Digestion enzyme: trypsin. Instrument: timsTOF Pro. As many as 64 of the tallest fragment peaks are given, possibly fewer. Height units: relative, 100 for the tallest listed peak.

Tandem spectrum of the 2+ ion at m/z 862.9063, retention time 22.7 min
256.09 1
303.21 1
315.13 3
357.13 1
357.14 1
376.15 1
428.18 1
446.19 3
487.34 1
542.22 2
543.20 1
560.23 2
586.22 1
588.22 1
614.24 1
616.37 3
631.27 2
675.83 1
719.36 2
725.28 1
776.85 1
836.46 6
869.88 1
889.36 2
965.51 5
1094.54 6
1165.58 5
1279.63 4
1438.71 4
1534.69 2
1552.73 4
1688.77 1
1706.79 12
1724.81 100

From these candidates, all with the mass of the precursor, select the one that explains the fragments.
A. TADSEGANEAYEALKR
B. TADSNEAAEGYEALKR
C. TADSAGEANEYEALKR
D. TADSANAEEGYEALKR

(D)
Matched ions (b and y): 7 for A, 10 for B, 9 for C and 16 for D.

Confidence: confident
Identified fragments: y2 303.21 | int NAE 315.13 | b4-H2O 357.14 | b5-H2O 428.18 | b5 446.19 | y4 487.34 | b6-H2O 542.22 | b6-NH3 543.20 | b6 560.23 | b7-NH3 614.24 | y5 616.37 | b7 631.27 | y12²⁺ 675.83 | y13²⁺ 719.36 | y14²⁺ 776.85 | y7 836.46 | b9 889.36 | y8 965.51 | y9 1094.54 | y10 1165.58 | y11 1279.63 | y14-H2O 1534.69 | y14 1552.73 | p 1724.81